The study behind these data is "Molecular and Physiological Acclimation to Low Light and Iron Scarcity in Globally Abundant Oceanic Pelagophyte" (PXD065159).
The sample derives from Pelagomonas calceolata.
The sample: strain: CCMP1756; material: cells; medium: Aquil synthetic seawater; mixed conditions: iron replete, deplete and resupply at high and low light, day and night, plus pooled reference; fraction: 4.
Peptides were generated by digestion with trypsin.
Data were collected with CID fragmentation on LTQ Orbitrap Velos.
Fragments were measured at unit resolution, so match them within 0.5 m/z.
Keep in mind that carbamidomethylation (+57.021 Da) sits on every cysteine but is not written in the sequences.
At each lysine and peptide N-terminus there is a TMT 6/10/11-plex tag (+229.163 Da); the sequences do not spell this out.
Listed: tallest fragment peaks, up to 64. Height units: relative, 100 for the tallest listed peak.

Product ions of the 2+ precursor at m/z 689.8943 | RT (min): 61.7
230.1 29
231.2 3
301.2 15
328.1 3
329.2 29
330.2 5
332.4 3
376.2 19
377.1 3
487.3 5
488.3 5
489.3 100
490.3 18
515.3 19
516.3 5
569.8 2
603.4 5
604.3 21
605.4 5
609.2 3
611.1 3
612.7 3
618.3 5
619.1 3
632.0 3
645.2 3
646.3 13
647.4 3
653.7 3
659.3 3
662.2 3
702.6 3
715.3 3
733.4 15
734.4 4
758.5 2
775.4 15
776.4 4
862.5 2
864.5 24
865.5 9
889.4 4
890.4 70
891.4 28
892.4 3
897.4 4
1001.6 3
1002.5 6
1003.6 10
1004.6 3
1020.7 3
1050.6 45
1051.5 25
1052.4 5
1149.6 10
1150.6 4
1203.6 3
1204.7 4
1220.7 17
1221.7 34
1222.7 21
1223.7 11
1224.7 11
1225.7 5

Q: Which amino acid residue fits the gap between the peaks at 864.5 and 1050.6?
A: The spacing of 186.1 matches tryptophan (W), whose residue mass is 186.1.

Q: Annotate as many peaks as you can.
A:
376.2: y1+
489.3: y2+
604.3: y3+
733.4: y4+
864.5: y5+
1050.6: y6+
329.2: b1+
515.3: b2+
646.3: b3+
775.4: b4+
890.4: b5+
1003.6: b6+
715.3: y4-H2O+
301.2: a1+
487.3: a2+
618.3: a3+
862.5: a5+
377.1: y1+ M+1
490.3: y2+ M+1
516.3: b2+ M+1
605.4: y3+ M+1
647.4: b3+ M+1
734.4: y4+ M+1
776.4: b4+ M+1
865.5: y5+ M+1
891.4: b5+ M+1
1004.6: b6+ M+1
1051.5: y6+ M+1

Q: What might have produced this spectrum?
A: VWMEDLK
Reliability: 99%

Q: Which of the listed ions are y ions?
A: y1, y2, y3, y4, y5 and y6.

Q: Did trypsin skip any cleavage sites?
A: None were missed.

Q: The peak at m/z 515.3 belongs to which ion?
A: It is b2+ at m/z 515.3: the first 2 residues (VW), charge 1+.